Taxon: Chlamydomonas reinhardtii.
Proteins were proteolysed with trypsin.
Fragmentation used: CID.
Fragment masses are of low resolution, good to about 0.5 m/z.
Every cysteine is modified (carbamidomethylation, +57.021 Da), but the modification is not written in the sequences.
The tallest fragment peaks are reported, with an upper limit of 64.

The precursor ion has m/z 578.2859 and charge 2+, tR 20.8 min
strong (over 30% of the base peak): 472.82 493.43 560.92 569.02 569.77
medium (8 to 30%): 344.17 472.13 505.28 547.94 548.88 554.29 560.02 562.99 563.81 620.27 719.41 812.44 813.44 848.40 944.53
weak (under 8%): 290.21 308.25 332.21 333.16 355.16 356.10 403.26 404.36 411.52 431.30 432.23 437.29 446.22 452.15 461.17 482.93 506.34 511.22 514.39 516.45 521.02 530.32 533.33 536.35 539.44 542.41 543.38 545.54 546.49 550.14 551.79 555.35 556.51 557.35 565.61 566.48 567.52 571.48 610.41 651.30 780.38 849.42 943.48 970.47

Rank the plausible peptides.
1. GLHEVDEGATK 99%

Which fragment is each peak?
290.21 b3-H2O
308.25 b3
437.29 b4
493.43 y9++
505.28 y5
506.34 y5 iso1
536.35 b5
569.02 parent-H2O++
620.27 y6
651.30 b6
719.41 y7
780.38 b7
848.40 y8
849.42 y8 iso1

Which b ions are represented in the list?
b3, b4, b5, b6 and b7.